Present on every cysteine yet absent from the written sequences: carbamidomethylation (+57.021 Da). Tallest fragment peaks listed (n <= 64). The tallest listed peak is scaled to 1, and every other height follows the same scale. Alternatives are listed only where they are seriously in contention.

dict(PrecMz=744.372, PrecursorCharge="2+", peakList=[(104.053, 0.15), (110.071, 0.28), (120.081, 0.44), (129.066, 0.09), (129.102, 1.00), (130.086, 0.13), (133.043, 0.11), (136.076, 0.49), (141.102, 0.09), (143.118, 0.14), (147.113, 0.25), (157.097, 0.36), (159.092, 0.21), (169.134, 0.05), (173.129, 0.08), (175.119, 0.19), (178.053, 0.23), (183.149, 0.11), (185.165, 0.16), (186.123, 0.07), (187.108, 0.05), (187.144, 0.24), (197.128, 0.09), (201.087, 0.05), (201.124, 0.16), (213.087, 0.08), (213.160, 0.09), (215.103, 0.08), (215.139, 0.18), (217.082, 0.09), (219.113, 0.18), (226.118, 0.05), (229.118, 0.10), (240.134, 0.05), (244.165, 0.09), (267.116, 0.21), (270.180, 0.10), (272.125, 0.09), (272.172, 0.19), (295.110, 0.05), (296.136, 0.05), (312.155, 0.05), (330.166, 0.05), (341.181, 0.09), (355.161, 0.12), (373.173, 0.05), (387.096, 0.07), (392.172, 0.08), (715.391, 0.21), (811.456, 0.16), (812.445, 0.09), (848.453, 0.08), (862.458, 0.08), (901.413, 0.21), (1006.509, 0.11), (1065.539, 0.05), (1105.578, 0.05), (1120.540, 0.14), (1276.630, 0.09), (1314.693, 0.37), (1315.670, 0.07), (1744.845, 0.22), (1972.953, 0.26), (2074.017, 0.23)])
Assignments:
mz,ion
129.102,y_1-H2O
136.076,imm. Y
147.113,y_1
267.116,a_2
104.053,imm. M
130.086,y_1-NH3
848.453,y_7
295.110,b_2
Candidate sequences:
1. YMTMLNDVLLM[+15.9949]K (80%)
2. YMTM[+15.9949]LNDVLLMK (10%)
The doubt is over which residue is modified.
Protein match: Elongation factor 1-gamma (NEMVEDRAFT_v1g178546, A7RIW1)
Organism: Nematostella vectensis
Measured neutral mass: 1486.729 Da

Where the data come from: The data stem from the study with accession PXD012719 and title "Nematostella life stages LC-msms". The sample analysed here came from Nematostella vectensis. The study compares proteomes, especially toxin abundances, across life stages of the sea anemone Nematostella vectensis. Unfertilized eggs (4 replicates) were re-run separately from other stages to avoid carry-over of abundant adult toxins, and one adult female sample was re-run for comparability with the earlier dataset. Proteins were proteolysed with trypsin. MS instrument: Q Exactive. Peaks come from MaxQuant's processed lists, in which most multiply charged fragments are given as 1+.